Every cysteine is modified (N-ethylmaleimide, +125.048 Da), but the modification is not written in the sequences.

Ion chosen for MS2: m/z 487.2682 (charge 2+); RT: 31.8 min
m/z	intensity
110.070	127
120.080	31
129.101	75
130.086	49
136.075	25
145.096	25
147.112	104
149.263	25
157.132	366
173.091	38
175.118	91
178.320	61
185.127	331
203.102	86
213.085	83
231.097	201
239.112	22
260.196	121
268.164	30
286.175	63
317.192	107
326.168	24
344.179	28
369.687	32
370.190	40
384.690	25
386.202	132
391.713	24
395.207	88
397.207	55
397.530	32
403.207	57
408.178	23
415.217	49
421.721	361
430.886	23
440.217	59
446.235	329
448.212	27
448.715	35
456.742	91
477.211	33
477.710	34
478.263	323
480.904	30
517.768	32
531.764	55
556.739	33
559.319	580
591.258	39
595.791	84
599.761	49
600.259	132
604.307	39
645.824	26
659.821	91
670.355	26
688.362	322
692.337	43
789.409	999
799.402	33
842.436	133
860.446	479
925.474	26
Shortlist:
* IATEIEAAR, confident, 99%
Modified residues: none
Precursor mass error: -2.2 ppm
Share of listed intensity explained: 74%
Backbone bonds with an ion: 7 of 8
Observed mass: 972.522 Da
What each peak is: internal AT-CO 145.096 | a2 157.132 | internal AT 173.091 | y1 175.118 | b2 185.127 | internal TE-CO 203.102 | internal TE-H2O 213.085 | internal TE 231.097 | b3-H2O 268.164 | b3 286.175 | y3 317.192 | internal TEI-H2O 326.168 | internal TEI 344.179 | y7-H2O(2+) 386.202 | y7(2+) 395.207 | b4-H2O 397.207 | b4 415.217 | y8-H2O(2+) 421.721 | y4 446.235 | prec-H2O(2+) 478.263 | y5 559.319 | y6-H2O 670.355 | y6 688.362 | y7 789.409 | y8-H2O 842.436 | y8 860.446

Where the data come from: Organisms in this study: Yarrowia lipolytica and Rhodotorula toruloides. Recorded for this sample: strain: IFO0880; material: cells; method: label-free data-dependent acquisition, Orbitrap Fusion Lumos. The digesting enzyme was trypsin. Which fragmentation method? HCD.